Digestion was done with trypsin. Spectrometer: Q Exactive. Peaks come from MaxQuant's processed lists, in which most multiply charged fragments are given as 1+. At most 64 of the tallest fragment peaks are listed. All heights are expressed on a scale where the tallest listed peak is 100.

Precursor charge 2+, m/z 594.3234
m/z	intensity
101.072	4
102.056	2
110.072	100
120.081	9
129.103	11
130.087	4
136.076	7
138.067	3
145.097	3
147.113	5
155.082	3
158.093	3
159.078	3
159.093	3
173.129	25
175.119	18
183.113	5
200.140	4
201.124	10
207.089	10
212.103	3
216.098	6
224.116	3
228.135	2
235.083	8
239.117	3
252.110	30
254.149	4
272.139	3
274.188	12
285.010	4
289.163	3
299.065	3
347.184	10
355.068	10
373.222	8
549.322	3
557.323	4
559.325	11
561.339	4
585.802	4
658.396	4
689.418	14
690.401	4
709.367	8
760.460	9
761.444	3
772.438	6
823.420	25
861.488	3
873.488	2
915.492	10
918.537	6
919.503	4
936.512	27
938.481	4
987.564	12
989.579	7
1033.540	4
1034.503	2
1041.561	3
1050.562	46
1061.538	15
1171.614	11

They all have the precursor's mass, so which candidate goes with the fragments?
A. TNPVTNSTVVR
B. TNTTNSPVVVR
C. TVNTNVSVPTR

C.

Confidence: secure, 99%
What each peak is:
173.129 → a2
175.119 → y1
559.325 → y5
201.124 → b2
373.222 → y3
772.438 → y7
183.113 → b2-H2O
658.396 → y6
158.093 → y1-NH3
873.488 → y8